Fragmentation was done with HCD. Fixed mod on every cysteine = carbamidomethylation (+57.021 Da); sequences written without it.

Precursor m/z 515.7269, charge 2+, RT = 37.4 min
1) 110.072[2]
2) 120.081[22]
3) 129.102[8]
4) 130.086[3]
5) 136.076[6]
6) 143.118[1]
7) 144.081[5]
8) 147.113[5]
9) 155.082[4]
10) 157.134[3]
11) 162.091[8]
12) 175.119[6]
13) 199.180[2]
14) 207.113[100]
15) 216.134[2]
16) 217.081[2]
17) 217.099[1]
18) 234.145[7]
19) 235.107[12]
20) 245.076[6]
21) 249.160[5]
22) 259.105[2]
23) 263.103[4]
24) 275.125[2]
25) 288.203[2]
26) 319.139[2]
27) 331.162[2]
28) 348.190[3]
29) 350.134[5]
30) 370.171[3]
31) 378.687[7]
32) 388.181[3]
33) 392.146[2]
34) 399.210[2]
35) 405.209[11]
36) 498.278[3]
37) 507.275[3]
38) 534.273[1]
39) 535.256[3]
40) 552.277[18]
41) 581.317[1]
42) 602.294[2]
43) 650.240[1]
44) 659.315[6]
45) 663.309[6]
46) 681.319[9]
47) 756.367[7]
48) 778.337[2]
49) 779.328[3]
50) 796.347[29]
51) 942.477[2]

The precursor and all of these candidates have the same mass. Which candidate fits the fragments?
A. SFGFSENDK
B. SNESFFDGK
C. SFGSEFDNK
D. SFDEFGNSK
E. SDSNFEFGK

D

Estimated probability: 99%
Interpreted peaks: {"immonium F": 120.081, "y1-H2O": 129.102, "y1-NH3": 130.086, "y1": 147.113, "a2": 207.113, "y2-H2O": 216.134, "DE-CO internal": 217.081, "b2-H2O": 217.099, "y2": 234.145, "b2": 235.107, "DE internal": 245.076, "GNS internal": 259.105, "FD internal": 263.103, "FGN internal": 319.139, "y3-NH3": 331.162, "y3": 348.190, "b3": 350.134, "y4-NH3": 388.181, "FDE internal": 392.146, "y4": 405.209, "y5-NH3": 535.256, "y5": 552.277, "y6-H2O": 663.309, "y6": 681.319, "y7-H2O": 778.337, "y7": 796.347}